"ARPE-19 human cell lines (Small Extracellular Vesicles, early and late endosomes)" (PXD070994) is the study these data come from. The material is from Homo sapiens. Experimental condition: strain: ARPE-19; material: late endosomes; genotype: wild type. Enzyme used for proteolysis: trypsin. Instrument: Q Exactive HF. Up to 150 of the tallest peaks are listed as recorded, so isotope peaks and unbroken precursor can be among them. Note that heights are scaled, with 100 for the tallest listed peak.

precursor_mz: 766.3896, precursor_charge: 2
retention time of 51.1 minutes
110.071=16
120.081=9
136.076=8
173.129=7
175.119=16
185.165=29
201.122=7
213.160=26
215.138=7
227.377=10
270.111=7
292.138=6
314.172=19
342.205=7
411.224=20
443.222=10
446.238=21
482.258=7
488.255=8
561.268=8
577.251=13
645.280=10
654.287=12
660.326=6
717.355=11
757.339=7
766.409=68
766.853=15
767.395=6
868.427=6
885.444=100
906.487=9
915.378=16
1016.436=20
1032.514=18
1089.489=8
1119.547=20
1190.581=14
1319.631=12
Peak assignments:
885.444 → y9
185.165 → a2
213.160 → b2
446.238 → y4
1119.547 → y11
314.172 → int(IEA)
1032.514 → y10
175.119 → y1
1190.581 → y12
1319.631 → y13
717.355 → y7
443.222 → y9 2+
120.081 → imm F
561.268 → y5
342.205 → b3
482.258 → b5-H2O
660.326 → y6
868.427 → y9-NH3
Best candidate: VIEASFPAGVDSSPR [secure]
Mods: none
Molecular formula: C67H106N18O23
Mass error: -2.1 ppm
Share of listed intensity explained: 55%
Bonds covered: 10 of 14
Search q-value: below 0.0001
Organism: Homo sapiens